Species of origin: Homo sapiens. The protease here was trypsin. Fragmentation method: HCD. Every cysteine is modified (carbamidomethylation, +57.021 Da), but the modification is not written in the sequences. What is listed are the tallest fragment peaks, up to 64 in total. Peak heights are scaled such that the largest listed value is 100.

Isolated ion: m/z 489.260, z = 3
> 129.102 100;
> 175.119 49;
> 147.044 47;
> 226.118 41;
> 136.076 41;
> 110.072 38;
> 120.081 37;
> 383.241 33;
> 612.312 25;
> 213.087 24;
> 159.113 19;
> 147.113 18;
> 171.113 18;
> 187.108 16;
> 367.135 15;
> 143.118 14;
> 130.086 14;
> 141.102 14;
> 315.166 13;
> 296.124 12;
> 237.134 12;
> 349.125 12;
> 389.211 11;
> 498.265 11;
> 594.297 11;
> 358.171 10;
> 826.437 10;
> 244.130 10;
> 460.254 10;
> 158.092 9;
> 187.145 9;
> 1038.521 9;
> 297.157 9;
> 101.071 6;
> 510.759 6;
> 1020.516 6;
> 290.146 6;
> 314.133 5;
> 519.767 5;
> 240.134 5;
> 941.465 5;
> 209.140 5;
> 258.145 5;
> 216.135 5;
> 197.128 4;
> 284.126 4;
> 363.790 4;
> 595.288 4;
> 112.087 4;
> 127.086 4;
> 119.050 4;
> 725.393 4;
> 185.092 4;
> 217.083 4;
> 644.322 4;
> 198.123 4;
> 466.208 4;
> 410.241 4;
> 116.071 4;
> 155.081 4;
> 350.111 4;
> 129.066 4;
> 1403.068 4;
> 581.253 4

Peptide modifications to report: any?
Yes - deamidation on N11.

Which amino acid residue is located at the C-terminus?
Lysine [K].

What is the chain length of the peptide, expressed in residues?
It contains 14 residues.

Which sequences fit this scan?
1. IGSVAPDTINN[Deamidated]HVK (98%)

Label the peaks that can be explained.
{"147.113": "y1", "383.241": "y3", "498.265": "y4", "612.312": "y5", "725.393": "y6", "826.437": "y7", "941.465": "y8", "1038.521": "y9", "519.767": "y9++", "171.113": "b2", "258.145": "b3", "129.102": "y1-H2O", "130.086": "y1-NH3", "595.288": "y5-NH3", "1020.516": "y9-H2O", "510.759": "y9-H2O++", "240.134": "b3-H2O", "410.241": "b5-H2O", "143.118": "a2", "226.118": "int GSV-H2O", "244.130": "int GSV", "284.126": "int APD", "296.124": "int PDT-H2O", "314.133": "int PDT", "315.166": "int GSVA", "367.135": "int NN[Deamidated]H", "110.072": "imm. H"}

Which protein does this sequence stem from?
Nuclear receptor-binding protein (NRBP1, Q9UHY1), residues 218 to 231.

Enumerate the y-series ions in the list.
y1, y3, y4, y5, y6, y7, y8 and y9.